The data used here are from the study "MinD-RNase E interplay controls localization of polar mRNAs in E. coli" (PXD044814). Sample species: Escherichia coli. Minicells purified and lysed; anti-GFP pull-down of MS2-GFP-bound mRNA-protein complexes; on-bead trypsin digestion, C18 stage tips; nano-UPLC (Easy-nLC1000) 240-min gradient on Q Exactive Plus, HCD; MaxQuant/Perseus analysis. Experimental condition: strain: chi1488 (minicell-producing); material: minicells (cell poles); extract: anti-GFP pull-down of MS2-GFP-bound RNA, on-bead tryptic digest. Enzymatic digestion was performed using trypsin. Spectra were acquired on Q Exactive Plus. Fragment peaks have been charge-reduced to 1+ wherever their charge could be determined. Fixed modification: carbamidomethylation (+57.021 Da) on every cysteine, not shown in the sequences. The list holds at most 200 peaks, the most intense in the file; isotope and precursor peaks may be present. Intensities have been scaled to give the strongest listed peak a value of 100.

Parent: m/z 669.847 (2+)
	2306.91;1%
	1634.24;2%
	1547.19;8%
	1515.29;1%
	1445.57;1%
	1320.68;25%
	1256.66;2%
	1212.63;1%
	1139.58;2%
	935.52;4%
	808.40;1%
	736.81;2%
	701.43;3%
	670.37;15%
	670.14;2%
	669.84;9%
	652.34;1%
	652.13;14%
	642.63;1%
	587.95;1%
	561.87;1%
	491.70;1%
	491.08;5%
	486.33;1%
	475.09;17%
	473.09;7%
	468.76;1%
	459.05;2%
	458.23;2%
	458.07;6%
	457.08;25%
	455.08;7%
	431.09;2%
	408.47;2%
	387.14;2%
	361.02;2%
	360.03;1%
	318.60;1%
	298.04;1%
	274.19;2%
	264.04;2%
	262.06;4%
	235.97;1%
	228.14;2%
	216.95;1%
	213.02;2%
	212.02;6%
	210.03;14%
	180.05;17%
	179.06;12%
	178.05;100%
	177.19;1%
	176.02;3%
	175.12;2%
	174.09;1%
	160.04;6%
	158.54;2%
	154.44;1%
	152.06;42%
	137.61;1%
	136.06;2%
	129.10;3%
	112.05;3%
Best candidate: QAGM[Oxidation]SFSQLVVR
Assignment confidence: 90%
PTMs: oxidation on M4
Elemental formula: C57H95N17O18S
Taxon: Escherichia coli
Residues whose order the peaks leave open: Q1-A2, G3-M4, S5-F6, S7-Q8, L9-V10
Annotation:
mz,ion
669.84,precursor 2+
935.52,y_8
701.43,y_6
274.19,y_2
1139.58,y_10
175.12,y_1
387.14,b_4-NH3
486.33,y_4